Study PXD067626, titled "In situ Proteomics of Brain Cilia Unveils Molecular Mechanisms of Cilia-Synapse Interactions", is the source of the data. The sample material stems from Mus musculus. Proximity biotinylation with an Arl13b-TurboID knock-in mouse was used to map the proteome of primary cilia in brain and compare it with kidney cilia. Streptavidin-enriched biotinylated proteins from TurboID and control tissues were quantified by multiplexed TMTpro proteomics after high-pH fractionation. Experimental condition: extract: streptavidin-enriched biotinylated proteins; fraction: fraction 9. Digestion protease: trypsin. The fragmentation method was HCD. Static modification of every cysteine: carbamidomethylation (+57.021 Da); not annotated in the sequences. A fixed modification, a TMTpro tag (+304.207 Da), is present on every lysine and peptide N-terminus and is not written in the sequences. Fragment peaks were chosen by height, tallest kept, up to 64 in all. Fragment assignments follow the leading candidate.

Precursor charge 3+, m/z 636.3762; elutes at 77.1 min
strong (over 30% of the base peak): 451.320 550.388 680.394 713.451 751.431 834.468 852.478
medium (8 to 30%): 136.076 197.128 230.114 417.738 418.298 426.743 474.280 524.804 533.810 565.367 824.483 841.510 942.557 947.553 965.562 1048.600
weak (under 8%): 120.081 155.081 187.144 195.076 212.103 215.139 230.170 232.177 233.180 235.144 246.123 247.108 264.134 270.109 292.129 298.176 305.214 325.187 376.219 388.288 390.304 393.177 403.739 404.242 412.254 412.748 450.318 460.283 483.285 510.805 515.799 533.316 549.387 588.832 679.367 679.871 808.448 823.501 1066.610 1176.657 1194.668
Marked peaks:
* 451.320 = y1
* 550.388 = y2
* 713.451 = y3
* 841.510 = y4
* 942.557 = y5
* 418.298 = b1
* 565.367 = b2
* 680.394 = b3
* 751.431 = b4
* 852.478 = b5
* 965.562 = b6
* 1066.610 = b7
* 1194.668 = b8
* 823.501 = y4-H2O
* 824.483 = y4-NH3
* 412.748 = y4-NH3(2+)
* 834.468 = b5-H2O
* 947.553 = b6-H2O
* 1048.600 = b7-H2O
* 1176.657 = b8-H2O
* 390.304 = a1
* 187.144 = internal TL-CO
* 197.128 = internal TL-H2O
* 212.103 = internal TQ-H2O
* 215.139 = internal TL
* 230.114 = internal TQ
* 264.134 = internal QY-CO
* 292.129 = internal QY
* 393.177 = internal TQY
* 120.081 = immonium F
* 136.076 = immonium Y
* 305.214 = tag ion
Matches:
  LFDATLTQYVK 0.99
Modifications: only the fixed ones
Molecular formula: C77[13C]14H145N15[15N]4O24
Monoisotopic mass: 1906.1061 Da
Error: +0.4 ppm
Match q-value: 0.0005
From protein: Tetratricopeptide repeat protein 38 (Ttc38, A3KMP2)
Position in protein: 26-36
Precursor neutral mass: 1906.107 Da
Stretches of unproven order: none